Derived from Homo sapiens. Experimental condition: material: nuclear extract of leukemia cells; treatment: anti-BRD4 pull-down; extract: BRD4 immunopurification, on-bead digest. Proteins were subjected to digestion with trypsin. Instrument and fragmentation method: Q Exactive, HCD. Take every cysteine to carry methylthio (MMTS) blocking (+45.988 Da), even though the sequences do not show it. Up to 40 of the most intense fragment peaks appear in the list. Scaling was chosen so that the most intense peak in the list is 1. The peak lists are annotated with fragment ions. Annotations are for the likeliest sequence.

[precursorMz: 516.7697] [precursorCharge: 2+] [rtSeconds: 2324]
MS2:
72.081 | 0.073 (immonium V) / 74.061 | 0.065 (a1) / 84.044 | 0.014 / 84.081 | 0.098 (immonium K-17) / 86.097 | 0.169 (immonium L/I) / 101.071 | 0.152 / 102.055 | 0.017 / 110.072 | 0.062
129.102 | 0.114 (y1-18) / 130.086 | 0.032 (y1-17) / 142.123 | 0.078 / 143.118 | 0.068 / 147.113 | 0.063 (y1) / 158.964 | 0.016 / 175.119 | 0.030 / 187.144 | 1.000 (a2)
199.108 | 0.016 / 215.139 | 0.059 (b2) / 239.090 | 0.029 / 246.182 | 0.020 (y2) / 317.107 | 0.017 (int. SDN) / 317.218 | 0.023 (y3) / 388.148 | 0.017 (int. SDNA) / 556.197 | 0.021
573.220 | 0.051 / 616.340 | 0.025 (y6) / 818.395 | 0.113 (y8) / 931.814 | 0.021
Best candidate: TISDNANAVK
Confidence: near certain, 99%
Alternatives: none
Modified residues: none
Elemental formula: C42H73N13O17
Bonds covered: 5 of 9
Species: Homo sapiens
Observed mass: 1031.525 Da
Order taken from the database: T1-I2, S3-D4, N5-N7